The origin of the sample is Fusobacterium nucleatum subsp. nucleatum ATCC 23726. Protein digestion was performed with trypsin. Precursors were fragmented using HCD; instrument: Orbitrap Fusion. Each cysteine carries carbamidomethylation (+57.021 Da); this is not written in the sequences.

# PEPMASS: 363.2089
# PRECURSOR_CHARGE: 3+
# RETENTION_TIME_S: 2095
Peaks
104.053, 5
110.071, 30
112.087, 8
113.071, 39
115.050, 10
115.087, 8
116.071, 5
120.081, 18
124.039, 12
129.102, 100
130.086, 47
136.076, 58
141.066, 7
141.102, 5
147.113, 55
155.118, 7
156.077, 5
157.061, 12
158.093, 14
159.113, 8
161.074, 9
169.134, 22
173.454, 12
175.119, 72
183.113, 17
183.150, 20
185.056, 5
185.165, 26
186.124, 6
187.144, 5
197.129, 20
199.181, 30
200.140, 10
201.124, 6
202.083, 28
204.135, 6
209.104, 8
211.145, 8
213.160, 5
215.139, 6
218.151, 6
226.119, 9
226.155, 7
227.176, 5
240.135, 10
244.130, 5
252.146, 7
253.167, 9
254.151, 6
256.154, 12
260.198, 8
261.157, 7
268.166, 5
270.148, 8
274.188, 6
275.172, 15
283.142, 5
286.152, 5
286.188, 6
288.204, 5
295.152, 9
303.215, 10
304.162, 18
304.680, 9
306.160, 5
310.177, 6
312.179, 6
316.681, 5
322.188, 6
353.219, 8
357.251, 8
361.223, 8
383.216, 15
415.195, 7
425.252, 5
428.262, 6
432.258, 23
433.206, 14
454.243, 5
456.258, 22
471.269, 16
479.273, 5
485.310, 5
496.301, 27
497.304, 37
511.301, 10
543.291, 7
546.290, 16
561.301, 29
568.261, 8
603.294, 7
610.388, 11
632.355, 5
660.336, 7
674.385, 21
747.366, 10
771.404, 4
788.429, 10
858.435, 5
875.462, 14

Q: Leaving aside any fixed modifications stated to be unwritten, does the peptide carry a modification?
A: No modification to report.

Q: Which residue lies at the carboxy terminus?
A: Lysine, K.

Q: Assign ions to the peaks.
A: 147.113 -> y1+ +K, 303.215 -> y2+ +R, 432.258 -> y3+ +E, 561.301 -> y4+ +E, 674.385 -> y5+ +L, 788.429 -> y6+ +N, 875.462 -> y7+ +S, 213.160 -> b2+ +IV, 129.102 -> y1-H2O+, 130.086 -> y1-NH3+, 286.188 -> y2-NH3+, 543.291 -> y4-H2O+, 771.404 -> y6-NH3+, 858.435 -> y7-NH3+, 185.165 -> a2+, 112.087 -> imm(R-NH3)

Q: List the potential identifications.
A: IVSNLEERK
Est. probability: 99%

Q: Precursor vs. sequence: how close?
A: We calculate m/z 363.2084, so the error is +1.4 ppm.

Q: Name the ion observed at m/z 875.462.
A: The m/z 875.462 peak is y7+, meaning the last 7 residues (SNLEERK), charge 1+.

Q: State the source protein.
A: Segregation and condensation protein B (scpB, D5RDX4), residues 117 to 125.

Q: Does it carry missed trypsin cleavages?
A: The sequence shows 1: after R8.